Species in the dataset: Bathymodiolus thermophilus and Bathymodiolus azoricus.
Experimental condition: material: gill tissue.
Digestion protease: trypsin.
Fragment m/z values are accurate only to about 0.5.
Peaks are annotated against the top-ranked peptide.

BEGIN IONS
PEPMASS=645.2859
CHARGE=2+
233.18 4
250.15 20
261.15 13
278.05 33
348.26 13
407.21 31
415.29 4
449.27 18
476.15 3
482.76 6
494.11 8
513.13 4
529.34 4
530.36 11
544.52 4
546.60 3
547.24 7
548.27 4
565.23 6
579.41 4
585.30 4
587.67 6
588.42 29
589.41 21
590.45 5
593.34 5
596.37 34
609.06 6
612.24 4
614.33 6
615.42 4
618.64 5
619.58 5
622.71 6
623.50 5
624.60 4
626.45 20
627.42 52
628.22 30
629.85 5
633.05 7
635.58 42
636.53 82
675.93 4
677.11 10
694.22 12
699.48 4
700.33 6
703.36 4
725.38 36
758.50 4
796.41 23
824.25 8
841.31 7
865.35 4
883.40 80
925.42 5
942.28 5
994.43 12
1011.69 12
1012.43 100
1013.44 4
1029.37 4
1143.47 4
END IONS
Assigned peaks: y3 261.15 | y4 348.26 | y5 449.27 | y6 596.37 | y7 725.38 | y8 796.41 | y9 883.40 | y10 1012.43 | y11^2 588.42 | b2 278.05 | b3 407.21 | b4 494.11 | b5 565.23 | b6 694.22 | b7 841.31 | b8 942.28 | b9 1029.37 | b11 1143.47 | y9-H2O 865.35 | y10-H2O 994.43 | b4-H2O 476.15 | b5-H2O 547.24 | b7-NH3 824.25 | b8-NH3 925.42 | a2 250.15 | precursor-H2O^2 636.53 | y10 iso1 1013.44
What it could be:
1. NYESAEFTSGGK, 99%
PTMs: none
Molecular formula: C55H80N14O22
Theoretical neutral mass: 1288.5572 Da
Precursor mass error: +0.1 ppm
Bonds covered: 10 of 11
Precursor neutral mass: 1288.557 Da
Stretches of unproven order: none